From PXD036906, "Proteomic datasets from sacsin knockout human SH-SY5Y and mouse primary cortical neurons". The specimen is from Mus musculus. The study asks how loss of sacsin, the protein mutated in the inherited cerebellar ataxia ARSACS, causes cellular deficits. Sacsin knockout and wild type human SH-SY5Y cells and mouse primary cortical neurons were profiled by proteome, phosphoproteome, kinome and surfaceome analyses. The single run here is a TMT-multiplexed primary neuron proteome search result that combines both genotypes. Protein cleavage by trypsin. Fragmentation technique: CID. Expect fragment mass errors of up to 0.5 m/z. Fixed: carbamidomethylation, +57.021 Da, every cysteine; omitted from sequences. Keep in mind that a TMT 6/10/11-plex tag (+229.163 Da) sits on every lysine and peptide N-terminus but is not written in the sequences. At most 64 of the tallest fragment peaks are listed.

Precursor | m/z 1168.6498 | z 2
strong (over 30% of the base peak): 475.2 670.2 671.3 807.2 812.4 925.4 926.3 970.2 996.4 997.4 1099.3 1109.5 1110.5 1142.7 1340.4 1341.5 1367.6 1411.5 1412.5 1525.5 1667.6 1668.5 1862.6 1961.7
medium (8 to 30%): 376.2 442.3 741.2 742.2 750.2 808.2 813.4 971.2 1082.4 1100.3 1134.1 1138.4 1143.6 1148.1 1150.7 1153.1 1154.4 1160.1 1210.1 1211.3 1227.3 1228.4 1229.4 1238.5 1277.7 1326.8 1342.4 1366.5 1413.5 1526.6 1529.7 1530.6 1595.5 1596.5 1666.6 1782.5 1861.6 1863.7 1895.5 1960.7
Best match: LVLDAALALQEYGCDVK (very high)
Modified residues: only the fixed ones
Molecular formula: C99[13C]8H176N22[15N]2O31S
Calculated mass: 2335.2863 Da
Mass error: -0.5 ppm
Share of listed intensity explained: 47%
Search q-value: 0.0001
From protein: Alpha-1,3/1,6-mannosyltransferase ALG2 (Alg2, Q9DBE8)
Position in protein: 32-48
Organism: Mus musculus
Order not fixed by the main ion series: L1-V2, L3-D4, C14-D15
Labelled peaks:
b4 670.2
b6 812.4
b4 iso1 671.3
b7 925.4
b8 996.4
y5 807.2
y9 1340.4
y10 1411.5
y2 475.2
b9 1109.5
y6 970.2
y7 1099.3
y6 iso1 971.2
y5 iso1 808.2
b5 741.2
y8 1227.3
b6 iso1 813.4
y13 1666.6
y1 376.2
b12 1529.7
b2 442.3
b11 1366.5
b16 1960.7
b5 iso1 742.2
b15 1861.6
y12 1595.5
y4 750.2